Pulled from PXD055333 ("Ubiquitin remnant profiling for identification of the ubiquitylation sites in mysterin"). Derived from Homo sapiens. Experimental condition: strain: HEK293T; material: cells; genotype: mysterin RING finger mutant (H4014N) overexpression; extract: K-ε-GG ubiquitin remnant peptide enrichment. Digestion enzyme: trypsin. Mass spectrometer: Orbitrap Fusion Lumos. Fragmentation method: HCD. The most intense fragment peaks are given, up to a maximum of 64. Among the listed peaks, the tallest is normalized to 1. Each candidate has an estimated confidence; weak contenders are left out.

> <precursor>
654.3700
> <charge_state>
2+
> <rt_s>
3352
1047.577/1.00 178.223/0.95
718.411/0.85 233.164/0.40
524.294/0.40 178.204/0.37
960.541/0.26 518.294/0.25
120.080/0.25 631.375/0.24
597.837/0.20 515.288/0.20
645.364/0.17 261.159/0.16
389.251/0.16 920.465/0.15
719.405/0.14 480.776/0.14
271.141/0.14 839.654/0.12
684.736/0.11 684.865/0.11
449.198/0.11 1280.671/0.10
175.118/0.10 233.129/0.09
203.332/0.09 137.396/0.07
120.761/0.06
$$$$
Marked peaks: {"175.118": "y1", "389.251": "y3", "518.294": "y4", "631.375": "y5", "718.411": "y6", "960.541": "y7", "480.776": "y7(2+)", "1047.577": "y8", "524.294": "y8(2+)", "261.159": "b2", "515.288": "y8-H2O(2+)", "233.164": "a2", "645.364": "p-H2O(2+)", "120.080": "immonium F"}
Peptide: LFSK(+114.04)SIETLR, very strong, 99%
Modifications: a diglycine remnant of ubiquitin on K4
Molecular formula: C58H98N16O18
Precursor error: +0.7 ppm
Intensity explained: 62%
Cleavages seen: 7 of 9
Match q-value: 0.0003
Protein: SUMO-activating enzyme subunit 2 (UBA2, Q9UBT2)
Location: 321-330
Taxon: Homo sapiens
Precursor neutral mass: 1306.725 Da
Residues the ladder does not order: L1-F2, T8-L9